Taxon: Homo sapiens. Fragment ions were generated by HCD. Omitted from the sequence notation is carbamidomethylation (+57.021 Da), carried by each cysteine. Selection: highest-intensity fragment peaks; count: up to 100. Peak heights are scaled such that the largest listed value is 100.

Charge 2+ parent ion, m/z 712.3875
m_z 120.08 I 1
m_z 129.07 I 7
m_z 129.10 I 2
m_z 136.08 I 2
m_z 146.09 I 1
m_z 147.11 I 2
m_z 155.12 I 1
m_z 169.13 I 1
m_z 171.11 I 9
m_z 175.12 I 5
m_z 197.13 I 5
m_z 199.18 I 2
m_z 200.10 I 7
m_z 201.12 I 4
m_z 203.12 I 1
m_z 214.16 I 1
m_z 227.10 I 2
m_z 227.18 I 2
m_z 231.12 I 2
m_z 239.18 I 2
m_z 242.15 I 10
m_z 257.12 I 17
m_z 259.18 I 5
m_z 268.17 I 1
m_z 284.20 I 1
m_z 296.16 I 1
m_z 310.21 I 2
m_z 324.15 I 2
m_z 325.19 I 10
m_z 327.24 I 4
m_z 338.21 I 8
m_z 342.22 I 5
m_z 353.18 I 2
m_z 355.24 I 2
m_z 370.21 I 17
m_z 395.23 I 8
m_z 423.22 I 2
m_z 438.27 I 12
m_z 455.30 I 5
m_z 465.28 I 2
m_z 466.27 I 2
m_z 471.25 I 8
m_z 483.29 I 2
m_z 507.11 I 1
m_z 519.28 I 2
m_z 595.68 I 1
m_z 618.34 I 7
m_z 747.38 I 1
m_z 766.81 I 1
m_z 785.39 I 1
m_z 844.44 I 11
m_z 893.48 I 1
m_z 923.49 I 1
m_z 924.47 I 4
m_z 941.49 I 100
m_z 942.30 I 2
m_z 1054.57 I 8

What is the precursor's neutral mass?
The calculation (m/z − 1.00728) × 2 returns 1422.760 Da.

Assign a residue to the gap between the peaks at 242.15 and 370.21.
The interval measures 128.06 and matches glutamine (Q), residue mass 128.06.

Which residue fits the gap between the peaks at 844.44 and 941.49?
They sit 97.05 apart, and that matches proline (P) (residue mass 97.05).

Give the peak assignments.
* 129.07 = int GA
* 171.11 = b(2)
* 175.12 = y(1)
* 200.10 = int AQ
* 214.16 = a(3)
* 227.10 = int PE
* 242.15 = b(3)
* 257.12 = int GAQ
* 324.15 = int PPE
* 342.22 = a(4)
* 353.18 = b(4)-NH3
* 370.21 = b(4)
* 423.22 = int PPEV
* 455.30 = a(5)
* 465.28 = b(5)-H2O
* 466.27 = b(5)-NH3
* 471.25 = y(9)^2
* 483.29 = b(5)
* 519.28 = y(5)
* 618.34 = y(6)
* 747.38 = y(7)
* 844.44 = y(8)
* 923.49 = y(9)-H2O
* 924.47 = y(9)-NH3
* 941.49 = y(9)
* 1054.57 = y(10)

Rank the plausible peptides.
LGAQLPPEVAAMAR (99%)

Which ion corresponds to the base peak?
For m/z 941.49, the assignment is y(9): the last 9 residues (PPEVAAMAR), charge 1+.